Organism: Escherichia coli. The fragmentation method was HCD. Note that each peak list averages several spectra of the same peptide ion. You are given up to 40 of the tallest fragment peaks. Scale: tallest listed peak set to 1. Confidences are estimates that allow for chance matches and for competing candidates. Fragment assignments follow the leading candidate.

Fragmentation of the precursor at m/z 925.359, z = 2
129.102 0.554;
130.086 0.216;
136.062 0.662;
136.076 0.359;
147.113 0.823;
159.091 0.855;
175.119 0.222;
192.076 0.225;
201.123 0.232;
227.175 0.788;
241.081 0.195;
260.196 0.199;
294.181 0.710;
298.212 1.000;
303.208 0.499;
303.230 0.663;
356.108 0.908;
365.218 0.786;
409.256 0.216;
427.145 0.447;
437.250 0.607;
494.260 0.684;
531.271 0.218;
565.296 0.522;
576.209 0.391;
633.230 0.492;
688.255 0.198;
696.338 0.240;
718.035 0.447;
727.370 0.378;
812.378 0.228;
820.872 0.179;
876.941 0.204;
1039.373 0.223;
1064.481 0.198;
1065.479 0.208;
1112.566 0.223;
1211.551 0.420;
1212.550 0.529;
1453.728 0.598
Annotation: 147.113 = y1 +K; 294.181 = y2 +F; 365.218 = y3 +A; 494.260 = y4 +E; 565.296 = y5 +A; 696.338 = y6 +M; 241.081 = b2 +Q(pyro)E; 356.108 = b3 +D; 427.145 = b4 +A; 688.255 = b6 +NF; 129.102 = y1-H2O; 130.086 = y1-NH3; 1064.481 = y10-H3PO4; 1211.551 = y11-H3PO4; 1065.479 = y10-H3PO4 isotope; 1212.550 = y11-H3PO4 isotope
Ranking:
1. Q(pyro)EDANFS(ph)NNAMAEAFK [very high, 99%]
Modified residues: cyclisation to pyroglutamate on Q1 and phosphorylation on S7; Theoretical neutral mass: 1848.7026 Da; From protein: Small ribosomal subunit protein bS1 (rpsA, P0AG67); Position in protein: 537-552; Species: Escherichia coli; Order not fixed by the main ion series: Q1-E2, N5-F6, S7-A10